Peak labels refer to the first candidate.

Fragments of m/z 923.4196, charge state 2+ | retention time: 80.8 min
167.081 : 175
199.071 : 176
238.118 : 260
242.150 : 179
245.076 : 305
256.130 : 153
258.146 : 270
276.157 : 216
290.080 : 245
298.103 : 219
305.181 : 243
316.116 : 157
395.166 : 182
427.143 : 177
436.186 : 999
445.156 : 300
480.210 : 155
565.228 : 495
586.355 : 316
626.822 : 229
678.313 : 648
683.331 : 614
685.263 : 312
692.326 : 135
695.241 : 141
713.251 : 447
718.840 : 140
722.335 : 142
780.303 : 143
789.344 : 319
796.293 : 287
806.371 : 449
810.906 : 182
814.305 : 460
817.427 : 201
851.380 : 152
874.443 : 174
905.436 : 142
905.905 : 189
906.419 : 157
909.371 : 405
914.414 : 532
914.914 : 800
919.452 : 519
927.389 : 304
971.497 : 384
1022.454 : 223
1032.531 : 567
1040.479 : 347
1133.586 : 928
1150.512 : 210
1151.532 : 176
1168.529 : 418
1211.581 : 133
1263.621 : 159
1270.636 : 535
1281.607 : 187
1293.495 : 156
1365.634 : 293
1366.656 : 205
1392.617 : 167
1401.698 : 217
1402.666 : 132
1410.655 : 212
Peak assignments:
int. LQ 242.15
int. DE 245.08
y2-H2O 258.15
y2 276.16
int. EC(cam) 290.08
b3-H2O 298.10
b3 316.12
b4-H2O 427.14
y3 436.19
b4 445.16
y4 565.23
y10-H2O^2 626.82
y5 678.31
a6 685.26
b6-H2O 695.24
b6 713.25
y6-NH3 789.34
b7-H2O 796.29
y6 806.37
b7 814.31
b8-H2O 909.37
precursor-H2O^2 914.41
precursor-NH3^2 914.91
y7 919.45
b8 927.39
b9-H2O 1022.45
y8 1032.53
b9 1040.48
y9 1133.59
b10-H2O 1150.51
b10 1168.53
b11-H2O 1263.62
y10 1270.64
b11 1281.61
y11 1401.70
b12 1410.66
Assignment: EADEMHTLLQLEC(cam)EK
Est. probability: 99%
Competing matches: none found
Modified residues: carbamidomethylation on C13
Precursor mass error: -2.1 ppm
Protein match: Kinectin (KTN1, Q86UP2)
Organism: Homo sapiens

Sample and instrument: Taxon: Homo sapiens. Conditions of this sample: material: retinal pigment epithelium, organelle-enriched fraction; clinical group: no AMD (Minnesota Grading System stage 1). Protease for the digest: trypsin. Which instrument? Orbitrap Fusion Lumos.